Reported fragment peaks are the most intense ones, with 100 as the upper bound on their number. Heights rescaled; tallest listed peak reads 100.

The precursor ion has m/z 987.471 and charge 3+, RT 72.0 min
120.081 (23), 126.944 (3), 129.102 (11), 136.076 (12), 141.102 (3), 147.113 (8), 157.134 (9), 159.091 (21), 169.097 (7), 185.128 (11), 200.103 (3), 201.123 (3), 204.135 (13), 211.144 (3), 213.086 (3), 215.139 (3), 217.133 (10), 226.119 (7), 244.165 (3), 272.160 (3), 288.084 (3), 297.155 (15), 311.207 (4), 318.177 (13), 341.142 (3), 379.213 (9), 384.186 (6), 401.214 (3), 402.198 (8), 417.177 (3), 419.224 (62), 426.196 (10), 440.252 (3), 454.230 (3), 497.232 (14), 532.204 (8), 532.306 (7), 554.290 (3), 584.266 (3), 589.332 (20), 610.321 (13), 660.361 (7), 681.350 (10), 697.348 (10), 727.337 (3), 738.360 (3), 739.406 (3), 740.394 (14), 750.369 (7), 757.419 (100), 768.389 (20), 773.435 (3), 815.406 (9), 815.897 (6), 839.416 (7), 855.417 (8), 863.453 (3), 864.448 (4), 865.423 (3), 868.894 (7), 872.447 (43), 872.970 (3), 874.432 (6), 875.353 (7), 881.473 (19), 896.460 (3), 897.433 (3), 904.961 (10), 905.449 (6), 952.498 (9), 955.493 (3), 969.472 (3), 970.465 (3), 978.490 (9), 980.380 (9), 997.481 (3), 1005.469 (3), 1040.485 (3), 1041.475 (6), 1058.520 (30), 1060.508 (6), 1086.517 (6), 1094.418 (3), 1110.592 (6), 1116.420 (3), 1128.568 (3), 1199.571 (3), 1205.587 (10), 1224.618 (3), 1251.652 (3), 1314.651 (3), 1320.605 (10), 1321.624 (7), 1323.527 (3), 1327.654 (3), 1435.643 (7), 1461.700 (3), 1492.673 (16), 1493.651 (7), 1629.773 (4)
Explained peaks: {"147.113": "y1+", "204.135": "y2+", "318.177": "y3+", "419.224": "y4+", "532.306": "y5+", "589.332": "y6+", "660.361": "y7+", "757.419": "y8+", "379.213": "y8++", "872.447": "y9+", "1058.520": "y10+", "1205.587": "y11+", "1320.605": "y12+", "1435.643": "y13+", "1492.673": "y14+", "868.894": "y16++", "1040.485": "y21++", "185.128": "b2+", "272.160": "b3+", "440.252": "b5+", "697.348": "b7+", "768.389": "b8+", "881.473": "b9+", "952.498": "b10+", "1110.592": "b12+", "1224.618": "b14+", "129.102": "y1-H2O+", "401.214": "y4-H2O+", "402.198": "y4-NH3+", "739.406": "y8-H2O+", "740.394": "y8-NH3+", "855.417": "y9-NH3+", "750.369": "b8-H2O+", "863.453": "b9-H2O+", "864.448": "b9-NH3+", "157.134": "a2+", "244.165": "a3+", "141.102": "int. PA-CO", "169.097": "int. PA", "200.103": "int. AQ", "201.123": "int. LS", "213.086": "int. DP", "215.139": "int. IT", "226.119": "int. PAG", "288.084": "int. GDD", "297.155": "int. PAQ", "341.142": "int. DPAG", "384.186": "int. SPAQ", "417.177": "int. PFGD", "426.196": "int. PAQE", "497.232": "int. PAQEA", "532.204": "int. PFGDD", "554.290": "int. PAGITN", "610.321": "int. PAQEAI", "120.081": "imm(F)", "159.091": "imm(W)"}
Proposed sequence: ALSPAQEAIAGTGGPFGDDFWDPAGITNGK [confident, 99%]
Modifications: none
Matched intensity: 76%
Bonds covered: 23 of 29
Observed mass: 2959.391 Da
Order taken from the database: A1-L2, P4-A5, Q6-E7, G11-T12, P15-F16

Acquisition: Enzyme: trypsin. Ion dissociation was performed by HCD.